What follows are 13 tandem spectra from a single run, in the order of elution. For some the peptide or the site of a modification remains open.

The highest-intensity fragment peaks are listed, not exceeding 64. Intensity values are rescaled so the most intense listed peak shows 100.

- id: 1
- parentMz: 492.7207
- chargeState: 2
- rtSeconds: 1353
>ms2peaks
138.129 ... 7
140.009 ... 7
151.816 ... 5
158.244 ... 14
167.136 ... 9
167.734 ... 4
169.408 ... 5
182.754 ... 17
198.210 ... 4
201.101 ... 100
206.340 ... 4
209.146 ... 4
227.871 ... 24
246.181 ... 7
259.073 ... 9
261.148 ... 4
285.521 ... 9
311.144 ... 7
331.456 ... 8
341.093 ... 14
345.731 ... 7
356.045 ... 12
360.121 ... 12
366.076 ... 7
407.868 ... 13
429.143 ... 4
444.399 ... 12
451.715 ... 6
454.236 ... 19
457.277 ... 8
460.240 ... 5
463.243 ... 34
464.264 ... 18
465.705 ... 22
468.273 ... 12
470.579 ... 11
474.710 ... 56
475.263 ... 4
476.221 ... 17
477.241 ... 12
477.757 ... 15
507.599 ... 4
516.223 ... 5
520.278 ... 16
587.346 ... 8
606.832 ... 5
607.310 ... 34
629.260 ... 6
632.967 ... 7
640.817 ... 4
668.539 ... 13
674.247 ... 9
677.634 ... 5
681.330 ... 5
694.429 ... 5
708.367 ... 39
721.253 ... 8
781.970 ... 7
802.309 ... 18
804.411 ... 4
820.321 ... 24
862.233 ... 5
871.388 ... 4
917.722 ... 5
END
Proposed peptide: EM[+15.9949]TSC[+58.0055]IVK
Est. probability: 0.80
Competing matches: none of these (confidence 0.20)
Fragment ions:
| m/z | ion |
|---|---|
| 246.18 | y2 |
| 520.28 | y4 |
| 607.31 | y5 |
| 708.37 | y6 |
| 259.07 | b2-18 |
| 360.12 | b3-18 |
| 721.25 | b6-18 |
| 820.32 | b7-18 |

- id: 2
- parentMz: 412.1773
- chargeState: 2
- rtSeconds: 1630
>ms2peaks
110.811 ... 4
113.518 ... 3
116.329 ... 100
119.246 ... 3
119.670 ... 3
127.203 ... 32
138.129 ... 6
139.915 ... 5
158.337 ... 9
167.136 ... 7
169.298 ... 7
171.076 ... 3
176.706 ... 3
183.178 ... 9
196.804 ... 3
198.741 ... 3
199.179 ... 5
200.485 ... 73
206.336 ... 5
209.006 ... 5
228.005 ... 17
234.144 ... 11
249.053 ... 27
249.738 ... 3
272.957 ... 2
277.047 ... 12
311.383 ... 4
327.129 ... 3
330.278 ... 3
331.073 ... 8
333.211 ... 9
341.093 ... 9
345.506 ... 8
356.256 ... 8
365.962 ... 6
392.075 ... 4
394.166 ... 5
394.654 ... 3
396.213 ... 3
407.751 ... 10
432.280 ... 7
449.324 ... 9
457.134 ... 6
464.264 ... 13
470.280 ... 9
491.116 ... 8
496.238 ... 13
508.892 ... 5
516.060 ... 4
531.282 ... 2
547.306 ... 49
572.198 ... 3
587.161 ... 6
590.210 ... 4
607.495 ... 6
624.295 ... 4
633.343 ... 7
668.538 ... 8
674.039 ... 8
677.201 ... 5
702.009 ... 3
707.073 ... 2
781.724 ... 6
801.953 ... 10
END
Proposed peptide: DC[+58.0055]DVVSK
Est. probability: 0.40
Competing matches: none of these (confidence 0.60)
Fragment ions:
| m/z | ion |
|---|---|
| 234.14 | y2 |
| 333.21 | y3 |
| 432.28 | y4 |
| 547.31 | y5 |
| 277.05 | b2 |
| 392.08 | b3 |
| 590.21 | b5 |
| 572.20 | b5-18 |
| 249.05 | a2 |

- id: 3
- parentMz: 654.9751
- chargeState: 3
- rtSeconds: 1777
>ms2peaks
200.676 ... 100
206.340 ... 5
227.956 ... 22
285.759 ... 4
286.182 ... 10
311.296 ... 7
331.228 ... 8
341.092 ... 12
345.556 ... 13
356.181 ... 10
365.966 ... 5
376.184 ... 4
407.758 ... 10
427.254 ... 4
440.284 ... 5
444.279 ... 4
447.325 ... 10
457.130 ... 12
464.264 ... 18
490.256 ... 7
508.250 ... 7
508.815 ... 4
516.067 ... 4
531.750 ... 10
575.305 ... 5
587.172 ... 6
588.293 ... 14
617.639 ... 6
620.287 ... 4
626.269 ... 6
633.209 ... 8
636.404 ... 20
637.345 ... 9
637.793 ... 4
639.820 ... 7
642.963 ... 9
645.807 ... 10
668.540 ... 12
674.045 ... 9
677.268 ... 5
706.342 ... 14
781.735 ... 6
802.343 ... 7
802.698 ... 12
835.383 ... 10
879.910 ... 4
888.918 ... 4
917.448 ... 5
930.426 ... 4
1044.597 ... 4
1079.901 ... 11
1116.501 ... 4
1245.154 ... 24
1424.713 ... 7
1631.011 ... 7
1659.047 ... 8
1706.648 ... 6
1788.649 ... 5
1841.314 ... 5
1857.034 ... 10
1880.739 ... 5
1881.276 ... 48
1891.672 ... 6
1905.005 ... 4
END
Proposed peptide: GETFVHTNELQ(deam)MEEAVK
Est. probability: 0.70
Competing matches: none of these (confidence 0.30)
Fragment ions:
| m/z | ion |
|---|---|
| 575.31 | y5 |
| 706.34 | y6 |
| 835.38 | y7 |
| 888.92 | y15^2 |
| 637.79 | y11-18^2 |
| 879.91 | y15-18^2 |
| 620.29 | b11-18^2 |

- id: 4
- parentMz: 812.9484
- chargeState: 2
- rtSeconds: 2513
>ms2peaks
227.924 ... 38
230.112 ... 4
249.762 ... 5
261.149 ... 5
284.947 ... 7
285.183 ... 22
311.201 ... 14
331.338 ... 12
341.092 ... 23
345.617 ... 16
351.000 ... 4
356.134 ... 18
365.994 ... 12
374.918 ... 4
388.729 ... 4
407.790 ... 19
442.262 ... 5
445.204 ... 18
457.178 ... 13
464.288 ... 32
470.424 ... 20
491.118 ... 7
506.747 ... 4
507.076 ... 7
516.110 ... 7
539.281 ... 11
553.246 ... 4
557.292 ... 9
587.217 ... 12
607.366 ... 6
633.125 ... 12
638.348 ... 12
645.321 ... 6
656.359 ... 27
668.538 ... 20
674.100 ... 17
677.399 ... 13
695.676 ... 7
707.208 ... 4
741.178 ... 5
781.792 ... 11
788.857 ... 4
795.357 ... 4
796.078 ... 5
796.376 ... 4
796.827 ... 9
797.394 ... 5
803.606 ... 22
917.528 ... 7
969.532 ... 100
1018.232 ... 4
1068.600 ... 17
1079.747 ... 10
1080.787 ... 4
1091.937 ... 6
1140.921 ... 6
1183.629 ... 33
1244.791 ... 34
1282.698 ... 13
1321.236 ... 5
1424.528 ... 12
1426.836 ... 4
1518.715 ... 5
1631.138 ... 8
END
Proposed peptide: TGAIVDVPVGEQ(deam)ILGR
Est. probability: 0.80
Competing matches: none of these (confidence 0.20)
Fragment ions:
| m/z | ion |
|---|---|
| 969.53 | y9 |
| 1068.60 | y10 |
| 1183.63 | y11 |
| 1282.70 | y12 |
| 230.11 | b3 |
| 442.26 | b5 |
| 557.29 | b6 |
| 656.36 | b7 |
| 539.28 | b6-18 |
| 638.35 | b7-18 |

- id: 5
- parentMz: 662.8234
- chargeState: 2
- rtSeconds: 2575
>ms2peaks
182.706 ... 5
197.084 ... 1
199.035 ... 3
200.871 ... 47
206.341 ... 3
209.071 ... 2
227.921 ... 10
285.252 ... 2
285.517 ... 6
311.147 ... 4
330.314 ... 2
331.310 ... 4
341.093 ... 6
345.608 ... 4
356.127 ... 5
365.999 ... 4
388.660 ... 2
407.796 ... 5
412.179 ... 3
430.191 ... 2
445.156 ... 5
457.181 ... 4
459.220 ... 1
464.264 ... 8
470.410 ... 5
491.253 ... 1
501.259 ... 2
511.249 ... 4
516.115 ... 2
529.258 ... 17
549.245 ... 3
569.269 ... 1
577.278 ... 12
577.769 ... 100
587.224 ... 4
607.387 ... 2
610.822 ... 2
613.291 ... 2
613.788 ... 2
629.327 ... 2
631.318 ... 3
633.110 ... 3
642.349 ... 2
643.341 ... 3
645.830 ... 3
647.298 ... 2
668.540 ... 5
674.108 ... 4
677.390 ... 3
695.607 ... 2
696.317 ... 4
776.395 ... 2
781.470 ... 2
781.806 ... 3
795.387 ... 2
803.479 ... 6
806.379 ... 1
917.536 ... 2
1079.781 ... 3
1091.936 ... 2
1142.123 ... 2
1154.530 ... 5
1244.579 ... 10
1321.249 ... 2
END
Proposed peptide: VAPN(deam)FVFGETN(deam)K
Est. probability: 0.50
Competing matches: none of these (confidence 0.50)
Fragment ions:
| m/z | ion |
|---|---|
| 549.25 | y5 |
| 696.32 | y6 |
| 795.39 | y7 |
| 1154.53 | y10 |
| 577.77 | y10^2 |
| 613.29 | y11^2 |
| 629.33 | b6 |
| 776.40 | b7 |
| 459.22 | internal PN(deam)FV |
| 613.79 | y11^2 13C |

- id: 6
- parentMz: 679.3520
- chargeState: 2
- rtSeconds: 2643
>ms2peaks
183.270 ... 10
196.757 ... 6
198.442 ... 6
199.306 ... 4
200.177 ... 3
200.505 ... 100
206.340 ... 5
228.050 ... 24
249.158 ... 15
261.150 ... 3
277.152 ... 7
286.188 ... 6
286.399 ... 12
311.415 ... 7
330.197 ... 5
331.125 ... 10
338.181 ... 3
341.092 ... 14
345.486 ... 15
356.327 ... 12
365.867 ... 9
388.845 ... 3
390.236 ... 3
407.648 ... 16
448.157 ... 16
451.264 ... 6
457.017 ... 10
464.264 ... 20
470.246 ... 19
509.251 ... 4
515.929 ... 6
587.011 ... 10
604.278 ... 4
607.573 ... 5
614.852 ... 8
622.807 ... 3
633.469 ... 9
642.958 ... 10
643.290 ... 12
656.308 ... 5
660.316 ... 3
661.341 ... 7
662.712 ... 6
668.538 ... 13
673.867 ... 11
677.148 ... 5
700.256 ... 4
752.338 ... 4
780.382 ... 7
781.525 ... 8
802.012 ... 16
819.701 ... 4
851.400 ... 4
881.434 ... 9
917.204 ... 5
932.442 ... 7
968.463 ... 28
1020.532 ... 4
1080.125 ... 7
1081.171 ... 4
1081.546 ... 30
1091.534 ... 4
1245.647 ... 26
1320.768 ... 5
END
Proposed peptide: IYLSTN(deam)DVIYR
Est. probability: 0.95
Competing matches: none close
Chemical formula: C62H96N14O20
Precursor mass error: -2.3 ppm
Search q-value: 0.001
Fragment ions:
| m/z | ion |
|---|---|
| 338.18 | y2 |
| 451.26 | y3 |
| 780.38 | y6 |
| 881.43 | y7 |
| 968.46 | y8 |
| 1081.55 | y9 |
| 622.81 | y10^2 |
| 277.15 | b2 |
| 390.24 | b3 |
| 249.16 | a2 |

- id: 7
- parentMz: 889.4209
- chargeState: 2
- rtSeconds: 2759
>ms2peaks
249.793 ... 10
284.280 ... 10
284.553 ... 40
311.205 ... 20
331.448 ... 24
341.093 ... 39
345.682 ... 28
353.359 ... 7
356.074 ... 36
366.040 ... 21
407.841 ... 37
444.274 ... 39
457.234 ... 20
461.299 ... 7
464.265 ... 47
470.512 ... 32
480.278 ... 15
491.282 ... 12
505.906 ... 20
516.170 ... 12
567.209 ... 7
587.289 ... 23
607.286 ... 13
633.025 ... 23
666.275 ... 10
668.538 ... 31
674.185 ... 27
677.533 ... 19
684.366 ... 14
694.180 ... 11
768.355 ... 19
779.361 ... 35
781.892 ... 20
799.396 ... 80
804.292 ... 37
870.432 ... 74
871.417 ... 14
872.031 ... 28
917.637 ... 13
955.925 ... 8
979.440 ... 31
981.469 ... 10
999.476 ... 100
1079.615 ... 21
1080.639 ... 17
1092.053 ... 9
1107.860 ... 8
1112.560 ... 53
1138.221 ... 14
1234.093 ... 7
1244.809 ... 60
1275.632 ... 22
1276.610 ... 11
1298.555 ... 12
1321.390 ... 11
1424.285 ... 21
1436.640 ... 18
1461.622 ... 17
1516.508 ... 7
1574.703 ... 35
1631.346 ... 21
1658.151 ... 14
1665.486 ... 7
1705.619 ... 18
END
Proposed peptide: LEVC[+58.0055]YIEAN[+0.9840]GFYLGK
Est. probability: 0.90
Competing matches: none close
Fragment ions:
| m/z | ion |
|---|---|
| 480.28 | y4 |
| 684.37 | y6 |
| 799.40 | y7 |
| 870.43 | y8 |
| 999.48 | y9 |
| 1112.56 | y10 |
| 1275.63 | y11 |
| 1436.64 | y12 |
| 768.36 | y13^2 |
| 666.28 | b5 |
| 779.36 | b6 |
| 979.44 | b8 |
| 1298.56 | b11 |
| 1461.62 | b12 |
| 1574.70 | b13 |
| 981.47 | y9-18 |
| 567.21 | internal C[+58.0055]YIE |

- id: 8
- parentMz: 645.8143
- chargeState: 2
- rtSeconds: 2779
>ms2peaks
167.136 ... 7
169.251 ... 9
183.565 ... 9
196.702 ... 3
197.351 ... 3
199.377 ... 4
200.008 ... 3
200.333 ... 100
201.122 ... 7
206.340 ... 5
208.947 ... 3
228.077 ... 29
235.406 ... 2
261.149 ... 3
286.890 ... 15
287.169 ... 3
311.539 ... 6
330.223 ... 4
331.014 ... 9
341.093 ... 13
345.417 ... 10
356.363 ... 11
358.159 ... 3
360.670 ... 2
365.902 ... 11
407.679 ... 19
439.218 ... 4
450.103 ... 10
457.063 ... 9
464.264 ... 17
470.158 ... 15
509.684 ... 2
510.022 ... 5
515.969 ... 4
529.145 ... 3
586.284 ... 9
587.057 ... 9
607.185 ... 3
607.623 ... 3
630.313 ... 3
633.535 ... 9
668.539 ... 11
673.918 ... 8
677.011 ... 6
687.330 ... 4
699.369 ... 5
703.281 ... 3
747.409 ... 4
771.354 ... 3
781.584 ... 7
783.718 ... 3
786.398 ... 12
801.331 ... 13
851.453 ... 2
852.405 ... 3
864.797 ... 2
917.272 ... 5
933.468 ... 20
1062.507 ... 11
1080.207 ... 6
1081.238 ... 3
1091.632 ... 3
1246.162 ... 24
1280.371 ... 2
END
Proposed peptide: N(deam)LEFSIFYEK
Est. probability: 0.90
Competing matches: none close
Chemical formula: C62H87N11O19
Precursor mass error: -3.0 ppm
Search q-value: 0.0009
Fragment ions:
| m/z | ion |
|---|---|
| 439.22 | y3 |
| 586.28 | y4 |
| 699.37 | y5 |
| 786.40 | y6 |
| 933.47 | y7 |
| 1062.51 | y8 |
| 358.16 | b3 |
| 852.41 | b7 |
| 687.33 | b6-18 |
| 201.12 | a2 |

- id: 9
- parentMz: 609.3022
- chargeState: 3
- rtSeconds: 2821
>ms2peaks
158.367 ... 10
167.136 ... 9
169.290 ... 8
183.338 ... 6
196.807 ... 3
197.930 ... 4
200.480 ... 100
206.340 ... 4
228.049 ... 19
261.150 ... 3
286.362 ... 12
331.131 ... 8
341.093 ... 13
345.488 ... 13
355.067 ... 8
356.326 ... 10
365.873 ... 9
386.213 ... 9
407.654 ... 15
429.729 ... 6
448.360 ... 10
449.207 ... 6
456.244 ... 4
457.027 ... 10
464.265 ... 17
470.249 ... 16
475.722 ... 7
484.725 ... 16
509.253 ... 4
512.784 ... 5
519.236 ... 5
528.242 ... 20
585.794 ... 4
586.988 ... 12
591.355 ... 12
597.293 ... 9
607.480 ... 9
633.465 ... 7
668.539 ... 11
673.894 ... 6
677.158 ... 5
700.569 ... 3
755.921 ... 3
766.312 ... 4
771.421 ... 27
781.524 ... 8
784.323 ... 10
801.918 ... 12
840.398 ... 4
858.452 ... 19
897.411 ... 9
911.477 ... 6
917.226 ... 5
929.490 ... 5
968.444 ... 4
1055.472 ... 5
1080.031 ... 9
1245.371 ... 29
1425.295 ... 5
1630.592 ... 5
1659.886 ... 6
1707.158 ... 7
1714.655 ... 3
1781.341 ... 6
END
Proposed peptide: C[+58.0055]HLEGSVLASPLDDALK
Est. probability: 0.80
Competing matches: none of these (confidence 0.20)
Fragment ions:
| m/z | ion |
|---|---|
| 771.42 | y7 |
| 386.21 | y7^2 |
| 858.45 | y8 |
| 429.73 | y8^2 |
| 929.49 | y9 |
| 784.32 | b7 |
| 897.41 | b8 |
| 449.21 | b8^2 |
| 968.44 | b9 |
| 484.73 | b9^2 |
| 1055.47 | b10 |
| 528.24 | b10^2 |
| 840.40 | b16^2 |
| 911.48 | y9-18 |
| 456.24 | y9-18^2 |
| 512.78 | y10-18^2 |
| 766.31 | b7-18 |
| 475.72 | b9-18^2 |
| 519.24 | b10-18^2 |

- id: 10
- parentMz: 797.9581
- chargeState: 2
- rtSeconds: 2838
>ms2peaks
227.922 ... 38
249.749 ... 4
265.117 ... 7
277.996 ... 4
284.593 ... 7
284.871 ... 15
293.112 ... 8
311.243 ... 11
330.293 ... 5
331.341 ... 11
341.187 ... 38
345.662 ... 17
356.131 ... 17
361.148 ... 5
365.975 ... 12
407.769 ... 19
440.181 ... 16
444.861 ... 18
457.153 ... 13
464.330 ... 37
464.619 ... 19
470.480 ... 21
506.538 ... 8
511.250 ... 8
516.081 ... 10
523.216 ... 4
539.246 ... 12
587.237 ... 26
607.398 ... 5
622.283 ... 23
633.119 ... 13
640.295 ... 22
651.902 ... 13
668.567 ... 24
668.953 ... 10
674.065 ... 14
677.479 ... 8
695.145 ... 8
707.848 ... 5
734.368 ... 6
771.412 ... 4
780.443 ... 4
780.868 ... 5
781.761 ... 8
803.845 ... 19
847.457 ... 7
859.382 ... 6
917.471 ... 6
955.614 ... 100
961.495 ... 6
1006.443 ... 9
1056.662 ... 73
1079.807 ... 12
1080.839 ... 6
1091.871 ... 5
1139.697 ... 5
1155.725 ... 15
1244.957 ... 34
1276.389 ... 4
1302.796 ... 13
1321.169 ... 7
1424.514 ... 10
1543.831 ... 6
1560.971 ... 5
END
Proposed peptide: YEFVTPLTSLVVVK
Est. probability: 0.85
Competing matches: none of these (confidence 0.15)
Chemical formula: C77H123N15O21
Precursor mass error: -0.1 ppm
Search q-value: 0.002
Fragment ions:
| m/z | ion |
|---|---|
| 955.61 | y9 |
| 1056.66 | y10 |
| 1155.73 | y11 |
| 1302.80 | y12 |
| 651.90 | y12^2 |
| 293.11 | b2 |
| 440.18 | b3 |
| 539.25 | b4 |
| 640.30 | b5 |
| 622.28 | b5-18 |
| 265.12 | a2 |
| 511.25 | a4 |

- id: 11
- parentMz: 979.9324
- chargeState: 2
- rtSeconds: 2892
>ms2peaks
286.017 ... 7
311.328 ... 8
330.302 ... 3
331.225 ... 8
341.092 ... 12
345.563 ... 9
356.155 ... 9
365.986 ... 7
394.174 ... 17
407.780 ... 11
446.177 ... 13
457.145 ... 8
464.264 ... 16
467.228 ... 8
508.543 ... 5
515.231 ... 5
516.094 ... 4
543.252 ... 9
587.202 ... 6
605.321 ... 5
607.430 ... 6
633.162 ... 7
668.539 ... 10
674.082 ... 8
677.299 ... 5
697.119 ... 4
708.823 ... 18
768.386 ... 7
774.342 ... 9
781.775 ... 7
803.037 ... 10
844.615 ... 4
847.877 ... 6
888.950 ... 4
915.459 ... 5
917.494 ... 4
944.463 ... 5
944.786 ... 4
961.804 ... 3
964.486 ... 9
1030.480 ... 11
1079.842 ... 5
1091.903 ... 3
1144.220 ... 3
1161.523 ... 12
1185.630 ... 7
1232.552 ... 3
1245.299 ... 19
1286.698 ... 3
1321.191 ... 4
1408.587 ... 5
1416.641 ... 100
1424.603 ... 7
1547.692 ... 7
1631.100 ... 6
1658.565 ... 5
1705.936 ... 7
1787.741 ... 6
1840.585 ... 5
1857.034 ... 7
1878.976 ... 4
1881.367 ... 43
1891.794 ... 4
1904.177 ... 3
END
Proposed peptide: YTFMPSAMDFYQ(deam)TSLR
Est. probability: 0.95
Competing matches: none close
Chemical formula: C89H127N19O27S2
Precursor mass error: -4.5 ppm
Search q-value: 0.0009
Fragment ions:
| m/z | ion |
|---|---|
| 605.32 | y5 |
| 768.39 | y6 |
| 915.46 | y7 |
| 1030.48 | y8 |
| 1161.52 | y9 |
| 1232.55 | y10 |
| 1416.64 | y12 |
| 708.82 | y12^2 |
| 1547.69 | y13 |
| 774.34 | y13^2 |
| 847.88 | y14^2 |
| 394.17 | b3-18 |

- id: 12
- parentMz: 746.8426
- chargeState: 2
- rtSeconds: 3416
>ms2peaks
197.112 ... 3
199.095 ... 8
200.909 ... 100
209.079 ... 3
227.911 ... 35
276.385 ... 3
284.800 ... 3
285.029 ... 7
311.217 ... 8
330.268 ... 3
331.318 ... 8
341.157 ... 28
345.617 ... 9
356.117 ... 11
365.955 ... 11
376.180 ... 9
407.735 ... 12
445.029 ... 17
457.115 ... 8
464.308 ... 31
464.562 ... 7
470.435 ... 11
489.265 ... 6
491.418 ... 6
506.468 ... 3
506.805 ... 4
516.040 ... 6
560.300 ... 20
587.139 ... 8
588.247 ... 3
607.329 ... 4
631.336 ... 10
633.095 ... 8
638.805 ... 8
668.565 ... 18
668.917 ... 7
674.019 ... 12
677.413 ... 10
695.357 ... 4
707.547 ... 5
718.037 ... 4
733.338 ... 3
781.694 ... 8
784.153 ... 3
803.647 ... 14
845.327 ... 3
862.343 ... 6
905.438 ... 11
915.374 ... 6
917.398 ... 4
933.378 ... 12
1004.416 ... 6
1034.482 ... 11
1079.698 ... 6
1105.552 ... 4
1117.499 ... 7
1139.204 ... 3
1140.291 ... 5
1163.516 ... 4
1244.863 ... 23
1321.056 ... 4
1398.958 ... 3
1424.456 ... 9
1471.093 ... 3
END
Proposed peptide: N[+0.9840]TLEEC[+58.0055]LAALDGGK
Est. probability: 0.80
Competing matches: none of these (confidence 0.20)
Fragment ions:
| m/z | ion |
|---|---|
| 376.18 | y4 |
| 489.27 | y5 |
| 560.30 | y6 |
| 631.34 | y7 |
| 905.44 | y9 |
| 1034.48 | y10 |
| 1163.52 | y11 |
| 638.81 | y12^2 |
| 588.25 | b5 |
| 862.34 | b7 |
| 933.38 | b8 |
| 1004.42 | b9 |
| 1117.50 | b10 |
| 915.37 | b8-18 |

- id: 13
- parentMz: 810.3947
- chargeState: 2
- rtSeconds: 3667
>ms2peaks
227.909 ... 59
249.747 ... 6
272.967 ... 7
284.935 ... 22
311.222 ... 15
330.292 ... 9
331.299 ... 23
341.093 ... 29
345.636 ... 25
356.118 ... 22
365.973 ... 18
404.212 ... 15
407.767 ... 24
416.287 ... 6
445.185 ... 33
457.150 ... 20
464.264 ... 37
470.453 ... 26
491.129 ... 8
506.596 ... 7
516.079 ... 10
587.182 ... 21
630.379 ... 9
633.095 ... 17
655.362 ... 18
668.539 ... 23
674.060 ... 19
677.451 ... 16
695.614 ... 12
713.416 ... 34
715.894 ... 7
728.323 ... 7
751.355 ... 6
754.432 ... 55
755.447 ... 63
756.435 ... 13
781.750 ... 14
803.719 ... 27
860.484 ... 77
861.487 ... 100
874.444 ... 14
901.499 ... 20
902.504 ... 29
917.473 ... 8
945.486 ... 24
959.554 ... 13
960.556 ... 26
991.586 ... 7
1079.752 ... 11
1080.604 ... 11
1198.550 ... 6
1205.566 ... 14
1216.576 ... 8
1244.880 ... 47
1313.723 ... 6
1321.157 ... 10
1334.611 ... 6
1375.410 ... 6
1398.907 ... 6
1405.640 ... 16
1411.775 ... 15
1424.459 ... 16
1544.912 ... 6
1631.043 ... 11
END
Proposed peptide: TIAEC[+58.0055]VADELIN[+0.9840]AAK
Est. probability: 0.80
Competing matches: none of these (confidence 0.20)
Fragment ions:
| m/z | ion |
|---|---|
| 404.21 | y4 |
| 630.38 | y6 |
| 874.44 | y8 |
| 945.49 | y9 |
| 1205.57 | y11 |
| 1334.61 | y12 |
| 1405.64 | y13 |
| 1216.58 | b11 |
| 751.36 | y14-17^2 |
| 728.32 | b7-18 |
| 1198.55 | b11-18 |

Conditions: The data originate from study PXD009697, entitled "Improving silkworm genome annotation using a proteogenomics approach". Sample: Bombyx mori. Proteins were proteolysed with trypsin. The measurements were made on LTQ Orbitrap.